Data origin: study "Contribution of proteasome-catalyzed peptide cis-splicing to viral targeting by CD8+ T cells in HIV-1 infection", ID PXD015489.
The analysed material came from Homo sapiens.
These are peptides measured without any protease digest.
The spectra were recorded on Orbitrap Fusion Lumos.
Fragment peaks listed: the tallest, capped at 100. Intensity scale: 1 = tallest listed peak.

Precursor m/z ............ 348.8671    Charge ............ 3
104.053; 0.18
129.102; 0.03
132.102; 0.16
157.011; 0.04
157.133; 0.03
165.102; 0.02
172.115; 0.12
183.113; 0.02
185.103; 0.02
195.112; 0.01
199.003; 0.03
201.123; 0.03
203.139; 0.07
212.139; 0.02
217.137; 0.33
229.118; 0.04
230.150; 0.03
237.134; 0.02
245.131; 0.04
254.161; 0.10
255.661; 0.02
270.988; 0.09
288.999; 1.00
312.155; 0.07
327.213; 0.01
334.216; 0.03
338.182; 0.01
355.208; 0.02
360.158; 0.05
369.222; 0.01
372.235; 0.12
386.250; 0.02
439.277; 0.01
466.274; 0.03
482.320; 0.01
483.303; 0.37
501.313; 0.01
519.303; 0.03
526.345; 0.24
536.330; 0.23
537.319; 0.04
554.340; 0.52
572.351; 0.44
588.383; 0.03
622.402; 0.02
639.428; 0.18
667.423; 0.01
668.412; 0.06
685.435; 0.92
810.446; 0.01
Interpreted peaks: y1 = 132.102, y2 = 203.139, y5 = 588.383, y6 = 685.435, b2 = 245.131, b3 = 360.158, y6-H2O = 667.423, y6-NH3 = 668.412, y6-H2O++ = 334.216, a2 = 217.137, int PRT = 355.208, int RTK = 386.250, int PRTK = 483.303, int PRTKA = 554.340, M immonium = 104.053
Leading candidate: MIDPRTKAL, 99%
Calculated monoisotopic mass: 1043.5798 Da
Mass error: -0.3 ppm
Matched intensity: 47%
Cleavages seen: 5 of 8
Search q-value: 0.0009
Protein match: WD repeat-containing protein 75 (WDR75, Q8IWA0)
Protein positions: 341-349
Protein's organism: Homo sapiens
Observed mass: 1043.579 Da